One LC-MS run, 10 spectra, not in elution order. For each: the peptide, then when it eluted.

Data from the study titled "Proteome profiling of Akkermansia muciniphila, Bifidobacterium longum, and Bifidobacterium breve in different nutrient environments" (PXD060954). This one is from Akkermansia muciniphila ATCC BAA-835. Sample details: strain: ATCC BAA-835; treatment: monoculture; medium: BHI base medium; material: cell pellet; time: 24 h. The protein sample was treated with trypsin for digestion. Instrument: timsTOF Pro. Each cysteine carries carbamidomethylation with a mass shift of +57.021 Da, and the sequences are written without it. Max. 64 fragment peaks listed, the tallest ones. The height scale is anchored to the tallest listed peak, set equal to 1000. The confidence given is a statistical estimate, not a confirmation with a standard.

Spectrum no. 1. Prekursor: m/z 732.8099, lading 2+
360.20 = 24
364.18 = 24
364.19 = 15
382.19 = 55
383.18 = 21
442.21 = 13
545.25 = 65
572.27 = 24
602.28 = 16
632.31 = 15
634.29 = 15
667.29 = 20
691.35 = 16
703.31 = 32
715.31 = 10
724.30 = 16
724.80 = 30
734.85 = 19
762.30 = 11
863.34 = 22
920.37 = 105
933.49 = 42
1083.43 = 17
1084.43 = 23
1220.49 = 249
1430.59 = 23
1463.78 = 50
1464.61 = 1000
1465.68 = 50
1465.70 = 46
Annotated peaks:
m/z 360.20: y3
m/z 572.27: y5
m/z 703.31: y6
m/z 863.34: y7
m/z 920.37: y8
m/z 1083.43: y9
m/z 1220.49: y10
m/z 667.29: y11++
m/z 382.19: b3
m/z 545.25: b4
m/z 602.28: b5
m/z 762.30: b6
m/z 364.18: b3-H2O
m/z 724.30: precursor-NH3++
m/z 1464.61: precursor
Peptide call: MLHYGCMPDNAR
P(correct): 0.99
RT: 11.7 min

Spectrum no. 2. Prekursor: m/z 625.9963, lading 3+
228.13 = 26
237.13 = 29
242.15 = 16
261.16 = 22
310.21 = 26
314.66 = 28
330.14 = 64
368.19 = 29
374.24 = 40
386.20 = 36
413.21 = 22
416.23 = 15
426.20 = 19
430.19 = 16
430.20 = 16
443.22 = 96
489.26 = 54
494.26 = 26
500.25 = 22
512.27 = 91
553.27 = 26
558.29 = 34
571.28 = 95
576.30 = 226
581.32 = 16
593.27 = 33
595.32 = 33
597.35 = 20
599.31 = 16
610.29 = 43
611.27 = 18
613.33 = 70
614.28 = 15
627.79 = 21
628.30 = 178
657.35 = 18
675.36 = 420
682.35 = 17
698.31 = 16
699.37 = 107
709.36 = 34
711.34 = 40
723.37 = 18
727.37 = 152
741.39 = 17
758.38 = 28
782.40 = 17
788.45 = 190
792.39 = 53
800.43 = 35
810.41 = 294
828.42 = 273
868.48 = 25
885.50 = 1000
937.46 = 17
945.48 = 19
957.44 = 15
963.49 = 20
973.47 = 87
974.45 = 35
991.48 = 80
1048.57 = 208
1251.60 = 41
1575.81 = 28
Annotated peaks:
m/z 261.16: y2
m/z 374.24: y3
m/z 489.26: y4
m/z 576.30: y5
m/z 675.36: y6
m/z 788.45: y7
m/z 885.50: y8
m/z 1048.57: y9
m/z 330.14: b4
m/z 443.22: b5
m/z 571.28: b6
m/z 628.30: b7
m/z 727.37: b8
m/z 828.42: b9
m/z 991.48: b10
m/z 558.29: y5-H2O
m/z 657.35: y6-H2O
m/z 868.48: y8-NH3
m/z 426.20: b5-NH3
m/z 553.27: b6-H2O
m/z 610.29: b7-H2O
m/z 611.27: b7-NH3
m/z 709.36: b8-H2O
m/z 810.41: b9-H2O
m/z 973.47: b10-H2O
m/z 974.45: b10-NH3
m/z 800.43: a9
m/z 963.49: a10
m/z 228.13: int(IN)
m/z 310.21: int(PIV)
m/z 386.20: int(QGVT)
m/z 512.27: int(PIVSD)
Peptide call: SQGGIQGVTYPIVSDINK
P(correct): 0.99
RT: 19.1 min

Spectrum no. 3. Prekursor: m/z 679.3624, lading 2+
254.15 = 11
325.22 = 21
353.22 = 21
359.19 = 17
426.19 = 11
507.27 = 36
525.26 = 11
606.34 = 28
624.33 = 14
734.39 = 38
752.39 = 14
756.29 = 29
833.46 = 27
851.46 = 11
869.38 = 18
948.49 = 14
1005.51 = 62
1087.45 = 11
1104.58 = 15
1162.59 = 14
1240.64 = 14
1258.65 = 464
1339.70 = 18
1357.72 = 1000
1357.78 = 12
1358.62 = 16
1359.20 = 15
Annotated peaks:
m/z 507.27: y5
m/z 606.34: y6
m/z 734.39: y7
m/z 833.46: y8
m/z 948.49: y9
m/z 1005.51: y10
m/z 1104.58: y11
m/z 1258.65: y13
m/z 254.15: b3
m/z 353.22: b4
m/z 525.26: b6
m/z 624.33: b7
m/z 752.39: b8
m/z 851.46: b9
m/z 1240.64: y13-H2O
m/z 325.22: a4
m/z 1357.72: precursor
m/z 426.19: int(PGVGD)
Peptide call: VPGVGDVQVFGAGR
P(correct): 0.99
Likely also present: TAVSMLGMYDDR (2+), giving b4 359.19, y6 756.29, y7 869.38, y9 1087.45
RT: 17.7 min

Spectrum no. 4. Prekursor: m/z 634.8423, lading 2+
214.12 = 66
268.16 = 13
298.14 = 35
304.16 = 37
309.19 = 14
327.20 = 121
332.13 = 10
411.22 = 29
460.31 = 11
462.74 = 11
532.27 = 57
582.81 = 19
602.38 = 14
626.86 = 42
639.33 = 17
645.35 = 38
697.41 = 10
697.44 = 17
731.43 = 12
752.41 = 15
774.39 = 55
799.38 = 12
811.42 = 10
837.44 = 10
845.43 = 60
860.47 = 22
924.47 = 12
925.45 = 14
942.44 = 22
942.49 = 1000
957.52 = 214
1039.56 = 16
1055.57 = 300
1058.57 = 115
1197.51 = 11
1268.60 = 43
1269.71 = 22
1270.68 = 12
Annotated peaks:
m/z 304.16: y2
m/z 532.27: y4
m/z 645.35: y5
m/z 774.39: y6
m/z 845.43: y7
m/z 942.49: y8
m/z 1055.57: y9
m/z 214.12: b2
m/z 327.20: b3
m/z 924.47: y8-H2O
m/z 462.74: y8-H2O++
m/z 309.19: b3-H2O
m/z 298.14: int(PAE)
m/z 639.33: int(PAELLD)
Peptide call: NVLPAELLDER
P(correct): 0.99
RT: 19.8 min

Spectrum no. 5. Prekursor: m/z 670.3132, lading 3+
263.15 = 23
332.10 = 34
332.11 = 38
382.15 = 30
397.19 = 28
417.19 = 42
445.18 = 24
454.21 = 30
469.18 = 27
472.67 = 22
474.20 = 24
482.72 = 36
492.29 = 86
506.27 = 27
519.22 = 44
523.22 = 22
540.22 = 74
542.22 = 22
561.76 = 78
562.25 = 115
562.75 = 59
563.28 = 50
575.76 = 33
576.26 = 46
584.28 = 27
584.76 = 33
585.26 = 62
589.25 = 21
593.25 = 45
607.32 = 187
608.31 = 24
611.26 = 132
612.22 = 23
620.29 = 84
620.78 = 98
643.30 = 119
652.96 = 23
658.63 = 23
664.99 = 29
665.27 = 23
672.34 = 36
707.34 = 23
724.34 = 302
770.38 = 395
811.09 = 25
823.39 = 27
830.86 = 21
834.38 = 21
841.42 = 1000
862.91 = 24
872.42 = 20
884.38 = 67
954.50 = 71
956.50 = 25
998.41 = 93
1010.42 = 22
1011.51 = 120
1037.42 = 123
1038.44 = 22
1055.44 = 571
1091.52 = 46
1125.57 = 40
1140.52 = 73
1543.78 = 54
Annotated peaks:
m/z 492.29: y4
m/z 607.32: y5
m/z 770.38: y6
m/z 841.42: y7
m/z 954.50: y8
m/z 1011.51: y9
m/z 506.27: y9++
m/z 1125.57: y10
m/z 563.28: y10++
m/z 643.30: y11++
m/z 469.18: b4
m/z 540.22: b5
m/z 611.26: b6
m/z 724.34: b7
m/z 884.38: b8
m/z 998.41: b9
m/z 1055.44: b10
m/z 584.76: b11++
m/z 620.29: b12++
m/z 862.91: y16-H2O++
m/z 593.25: b6-H2O
m/z 1037.42: b10-H2O
m/z 519.22: b10-H2O++
m/z 575.76: b11-H2O++
m/z 576.26: b11-NH3++
m/z 332.10: int(CNG)
m/z 445.18: int(ICNG)
Peptide call: EHAMAAICNGIAYDGLFR
P(correct): 0.99
RT: 20.1 min

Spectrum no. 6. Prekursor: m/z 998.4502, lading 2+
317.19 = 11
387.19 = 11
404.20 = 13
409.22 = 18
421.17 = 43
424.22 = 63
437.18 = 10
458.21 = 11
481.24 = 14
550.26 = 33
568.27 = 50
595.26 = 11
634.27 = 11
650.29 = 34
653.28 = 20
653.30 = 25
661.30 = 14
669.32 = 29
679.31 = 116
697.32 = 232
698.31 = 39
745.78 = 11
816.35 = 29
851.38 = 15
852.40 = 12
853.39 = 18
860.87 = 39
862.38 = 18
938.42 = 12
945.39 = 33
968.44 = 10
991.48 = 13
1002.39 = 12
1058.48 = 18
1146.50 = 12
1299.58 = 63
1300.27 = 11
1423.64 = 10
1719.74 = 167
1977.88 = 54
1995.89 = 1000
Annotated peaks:
m/z 409.22: y3
m/z 816.35: y6
m/z 945.39: y7
m/z 1058.48: y8
m/z 1299.58: y11
m/z 650.29: y11++
m/z 1719.74: y15
m/z 424.22: b3
m/z 481.24: b4
m/z 568.27: b5
m/z 697.32: b6
m/z 938.42: b9
m/z 851.38: y15-H2O++
m/z 679.31: b6-H2O
m/z 669.32: a6
m/z 1995.89: precursor
Peptide call: YLFGSEPGSLEYEDSFR
P(correct): 0.99
RT: 20.7 min

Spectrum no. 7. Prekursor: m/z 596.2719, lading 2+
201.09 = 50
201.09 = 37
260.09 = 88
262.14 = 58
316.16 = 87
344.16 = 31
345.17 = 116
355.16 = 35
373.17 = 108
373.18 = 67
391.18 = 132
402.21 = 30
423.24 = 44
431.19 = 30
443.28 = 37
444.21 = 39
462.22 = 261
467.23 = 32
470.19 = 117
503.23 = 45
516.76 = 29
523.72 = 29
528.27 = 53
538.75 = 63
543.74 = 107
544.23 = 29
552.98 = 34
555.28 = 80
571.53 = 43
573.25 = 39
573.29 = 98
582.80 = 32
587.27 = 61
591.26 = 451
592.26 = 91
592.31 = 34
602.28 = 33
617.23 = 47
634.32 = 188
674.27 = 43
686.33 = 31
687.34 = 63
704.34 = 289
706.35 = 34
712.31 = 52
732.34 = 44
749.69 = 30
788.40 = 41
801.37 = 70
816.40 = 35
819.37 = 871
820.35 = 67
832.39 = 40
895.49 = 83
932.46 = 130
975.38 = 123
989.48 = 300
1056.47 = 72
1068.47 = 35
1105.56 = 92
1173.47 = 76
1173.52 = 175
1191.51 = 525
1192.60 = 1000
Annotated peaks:
m/z 262.14: y2
m/z 391.18: y3
m/z 462.22: y4
m/z 591.26: y5
m/z 704.34: y6
m/z 819.37: y7
m/z 932.46: y8
m/z 989.48: y9
m/z 538.75: y10++
m/z 260.09: b3
m/z 373.17: b4
m/z 801.37: b8
m/z 444.21: y4-H2O
m/z 573.25: y5-H2O
m/z 686.33: y6-H2O
m/z 344.16: y6-NH3++
m/z 355.16: b4-H2O
m/z 470.19: b5-H2O
m/z 712.31: b7-H2O
m/z 345.17: a4
m/z 587.27: precursor-H2O++
m/z 201.09: int(EA)
Peptide call: DSGLDLEAEDK
P(correct): 0.99
RT: 12.7 min

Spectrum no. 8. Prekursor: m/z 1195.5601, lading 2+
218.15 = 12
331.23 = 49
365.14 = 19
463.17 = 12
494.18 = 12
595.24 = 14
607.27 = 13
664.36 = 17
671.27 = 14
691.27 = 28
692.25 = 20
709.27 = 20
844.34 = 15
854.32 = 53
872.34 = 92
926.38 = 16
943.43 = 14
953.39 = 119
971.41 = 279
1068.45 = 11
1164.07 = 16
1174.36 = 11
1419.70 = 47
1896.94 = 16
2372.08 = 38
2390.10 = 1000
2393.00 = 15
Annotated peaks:
m/z 218.15: y2
m/z 331.23: y3
m/z 664.36: y6
m/z 1419.70: y13
m/z 1896.94: y17
m/z 365.14: b3
m/z 595.24: b5
m/z 709.27: b6
m/z 872.34: b7
m/z 971.41: b8
m/z 1068.45: b9
m/z 691.27: b6-H2O
m/z 692.25: b6-NH3
m/z 854.32: b7-H2O
m/z 953.39: b8-H2O
m/z 844.34: a7
m/z 2390.10: precursor
Peptide call: NSYETNYVPVTDEDVM[+15.9949]SVLAK
P(correct): 0.99
RT: 19.4 min

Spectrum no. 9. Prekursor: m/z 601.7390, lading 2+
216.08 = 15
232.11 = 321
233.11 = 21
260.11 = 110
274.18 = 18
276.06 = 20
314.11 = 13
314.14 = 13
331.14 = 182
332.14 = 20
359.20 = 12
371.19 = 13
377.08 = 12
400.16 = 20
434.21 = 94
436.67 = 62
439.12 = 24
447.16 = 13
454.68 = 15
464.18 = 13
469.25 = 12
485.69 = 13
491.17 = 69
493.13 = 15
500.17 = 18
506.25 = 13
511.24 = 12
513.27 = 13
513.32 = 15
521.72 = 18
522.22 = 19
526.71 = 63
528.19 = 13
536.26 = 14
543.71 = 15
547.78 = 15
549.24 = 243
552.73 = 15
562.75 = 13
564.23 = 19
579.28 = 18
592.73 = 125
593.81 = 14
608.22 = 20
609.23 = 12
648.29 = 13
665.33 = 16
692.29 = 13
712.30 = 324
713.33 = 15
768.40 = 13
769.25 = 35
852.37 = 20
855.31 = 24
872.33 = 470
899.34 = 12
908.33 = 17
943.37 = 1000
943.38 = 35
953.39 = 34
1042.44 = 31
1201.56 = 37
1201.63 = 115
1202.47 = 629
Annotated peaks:
m/z 434.21: y3
m/z 549.24: y4
m/z 712.30: y5
m/z 872.33: y6
m/z 436.67: y6++
m/z 943.38: y7
m/z 1042.44: y8
m/z 521.72: y8++
m/z 260.11: b2
m/z 331.14: b3
m/z 491.17: b4
m/z 769.25: b6
m/z 855.31: y6-NH3
m/z 232.11: a2
m/z 592.73: precursor-H2O++
m/z 1202.47: precursor
m/z 276.06: int(DC)
Peptide call: CVACYDCVR
P(correct): 0.99
RT: 10.2 min

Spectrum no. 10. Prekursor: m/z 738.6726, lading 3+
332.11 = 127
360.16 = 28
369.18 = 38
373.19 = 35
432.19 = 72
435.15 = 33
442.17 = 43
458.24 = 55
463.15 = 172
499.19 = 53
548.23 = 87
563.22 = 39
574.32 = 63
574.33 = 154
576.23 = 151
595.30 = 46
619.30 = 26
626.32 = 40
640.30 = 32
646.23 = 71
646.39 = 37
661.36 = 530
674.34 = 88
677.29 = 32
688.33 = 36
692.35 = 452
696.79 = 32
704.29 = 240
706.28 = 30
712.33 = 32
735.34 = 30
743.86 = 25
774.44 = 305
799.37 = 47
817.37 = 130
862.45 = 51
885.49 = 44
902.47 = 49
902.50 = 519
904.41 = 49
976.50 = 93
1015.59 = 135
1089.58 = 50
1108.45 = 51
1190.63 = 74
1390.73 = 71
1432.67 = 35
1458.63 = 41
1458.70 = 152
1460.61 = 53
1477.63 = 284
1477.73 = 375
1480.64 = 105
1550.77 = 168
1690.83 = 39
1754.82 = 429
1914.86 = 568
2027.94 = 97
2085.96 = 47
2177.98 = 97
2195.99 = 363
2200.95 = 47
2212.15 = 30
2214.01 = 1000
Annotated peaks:
m/z 458.24: y4
m/z 595.30: y5
m/z 692.35: y6
m/z 862.45: y8
m/z 976.50: y9
m/z 1089.58: y10
m/z 1190.63: y11
m/z 1390.73: y13
m/z 1550.77: y14
m/z 1754.82: y16
m/z 1914.86: y17
m/z 2027.94: y18
m/z 674.34: y6-H2O
m/z 1690.83: y16-CH4SO
m/z 442.17: b4-H2O
m/z 646.23: b6-H2O
m/z 2214.01: precursor
Peptide call: EGICGM[+15.9949]CSLTINGIPHGPER
P(correct): 0.99
Likely also present: SEDMIQISGTVAAR (2+), giving b3 332.11, b4 463.15, y6 574.33, b5 576.23, y7 661.36, b6 704.29, y8 774.44, b7 817.37, y9 902.50, b8 904.41, y10 1015.59
RT: 16.2 min